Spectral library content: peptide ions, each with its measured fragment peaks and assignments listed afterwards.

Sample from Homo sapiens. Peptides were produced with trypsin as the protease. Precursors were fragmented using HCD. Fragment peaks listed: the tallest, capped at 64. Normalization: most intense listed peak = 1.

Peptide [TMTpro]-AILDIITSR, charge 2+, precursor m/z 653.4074
110.071   0.11
112.088   0.04 immonium R-NH3
115.087   0.05
120.081   0.14
123.556   0.03
135.851   0.03
136.075   0.11
158.092   0.09 y1-NH3
175.119   0.40 y1
201.123   0.04
227.751   0.13
230.172   0.11
231.134   0.04
245.124   0.09 y2-NH3
247.284   0.04
262.151   0.07 y2
279.879   0.04
305.216   0.09 tag ion
342.201   0.13 int ILD
346.172   0.08 y3-NH3
348.258   0.06 a1
376.253   0.18 b1
404.287   0.04
451.323   0.09
455.288   0.05 int ILDI
476.281   0.05 y4
489.337   0.15 b2
561.329   0.04
574.112   0.04
589.366   1.00 y5
602.420   0.08 b3
627.306   0.19
644.400   0.08 precursor-H2O^2+
646.411   0.04
661.372   0.05
700.418   0.04
704.394   0.06 y6
717.446   0.62 b4
817.485   0.07 y7
830.531   0.24 b5
899.450   0.05
901.467   0.04
904.090   0.04
930.561   0.11 y8
943.613   0.08 b6
1001.605   0.06
1073.628   0.04
1076.639   0.11
1127.653   0.09
1128.641   0.09
1129.595   0.06
1130.672   0.07
1132.656   0.11
1143.678   0.15
1144.668   0.47
1145.668   0.58
1148.678   0.48
1149.678   0.58
1150.683   0.76
1150.834   0.06
1172.655   0.04
1175.647   0.05
1176.604   0.07
1177.673   0.06
Est. probability: 0.99

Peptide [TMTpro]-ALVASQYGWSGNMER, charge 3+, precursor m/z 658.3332
110.071   0.05
112.087   0.03 immonium R-NH3
116.071   0.03
119.049   0.05
136.075   0.75 immonium Y
141.065   0.07 int AS-H2O
158.092   0.07 y1-NH3
159.077   0.07 int AS
159.091   0.49 immonium W
175.119   0.32 y1
181.060   0.03
187.086   0.03
198.087   0.03 int SQ-H2O
216.098   0.16 int SQ
216.112   0.05 int GW-CO
227.752   0.03
230.171   0.03
240.133   0.03
244.107   0.06 int GW
247.107   0.03
259.104   0.05 int SGN
261.090   0.03 int ME
269.125   0.06
287.135   0.06 y2-NH3
294.706   0.06
304.161   0.05 y2
305.215   0.04 tag ion
330.225   0.07
348.258   0.04 a1
364.736   0.05
373.249   0.04
373.746   0.05
376.253   0.32 b1
418.175   0.04 y3-NH3
435.201   0.04 y3
451.320   0.04
461.340   0.05 a2
489.337   0.90 b2
532.217   0.03 y4-NH3
549.243   0.04 y4
560.410   0.09 a3
588.405   1.00 b3
606.264   0.24 y5
675.286   0.03 y6-H2O
676.271   0.05 y6-NH3
693.297   0.50 y6
728.463   0.16 b5-H2O
746.474   0.15 b5
763.501   0.06
846.543   0.03
856.522   0.09 b6-H2O
874.532   0.13 b6
879.376   0.21 y7
918.384   0.03 y8-H2O
919.377   0.05 y8-NH3
936.397   0.50 y8
937.399   0.54 y8 13C
1094.612   0.04 b8
1095.616   0.05 b8 13C
1099.459   0.21 y9
1100.463   0.31
1210.492   0.03 y10-NH3
1211.492   0.04 y10-NH3 13C
1228.519   0.03
Est. probability: 0.99

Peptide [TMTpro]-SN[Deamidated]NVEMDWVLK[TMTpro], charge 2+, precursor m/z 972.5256
110.071   0.09
114.055   0.07
120.081   0.11
136.076   0.04
159.092   0.13 immonium W
175.119   0.09
203.066   0.04
229.082   0.04
230.171   0.29
231.061   0.09
232.178   0.10
233.181   0.17
235.108   0.05
305.216   0.34 tag ion
344.109   0.11
364.254   0.05 a1
376.253   0.05
388.289   0.08
390.305   0.13
392.248   0.23 b1
410.258   0.16
418.300   0.30
451.321   0.67 y1
457.193   0.04
475.322   0.11
507.275   0.87 b2
518.326   0.10
548.375   0.08
564.405   0.54 y2
576.369   0.11
604.364   0.26
621.317   0.25 b3
663.473   0.22 y3
686.418   0.06
692.389   0.09 a4
720.385   0.15 b4
739.435   0.04
740.436   0.12
767.427   0.15
768.430   0.36
797.461   0.04
821.430   0.05 a5
824.449   0.27
825.451   1.00
849.428   0.23 b5
849.551   0.33 y4
944.525   0.81
964.585   0.10 y5
980.468   0.12 b6
982.545   0.05
1095.494   0.65 b7
1095.622   0.07 y6
1224.663   0.07 y7
1253.584   0.10 a8
1281.573   0.23 b8
1352.648   0.05 a9
1380.644   0.21 b9
1437.773   0.11 y9
1493.726   0.09 b10
1552.798   0.05 y10
1782.907   0.08
1783.902   0.14
1786.907   0.08
1788.916   0.11
Est. probability: 0.99

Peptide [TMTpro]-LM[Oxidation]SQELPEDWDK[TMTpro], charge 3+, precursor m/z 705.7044
110.071   0.82
120.081   0.13
136.076   0.14
158.092   0.16
159.092   0.33 immonium W
175.119   0.68
183.149   0.13
199.108   0.41
216.098   0.17
227.103   0.34
230.171   0.31
232.178   0.12
233.181   0.23
283.171   0.27
288.204   0.25
305.215   0.48 tag ion
326.196   0.15
326.689   0.11
342.129   0.62 int PED
388.289   0.16
390.306   0.14 a1
418.300   0.76 b1
451.321   1.00 y1
468.277   0.16
501.336   0.12 b2-CH4SO
520.304   0.13
547.279   0.11 y6^2+
547.779   0.15 y6^2+ 13C
564.297   0.62
565.335   0.54 b2
566.346   0.90 y2
607.340   0.22
619.894   0.15
635.333   0.98
652.367   0.18 b3
678.376   0.42
701.394   0.19
710.406   0.16
715.432   0.15
716.426   0.17 b4-CH4SO
752.428   0.39 y3
780.424   0.23 b4
845.468   0.35 b5-CH4SO
867.454   0.31 y4
881.474   0.11 a5
893.472   0.14
902.375   0.23
909.467   0.56 b5
937.532   0.16
958.560   0.13 b6-CH4SO
959.555   0.16
965.502   0.28
996.501   0.11 y5
1022.545   0.16 b6
1023.554   0.17 b6 13C
1093.552   0.28 y6
1094.553   0.30 y6 13C
1233.627   0.13
1248.655   0.24 b8
1249.653   0.75
1250.651   0.97
1253.663   0.47
1254.666   0.49
1255.674   0.82
Est. probability: 0.99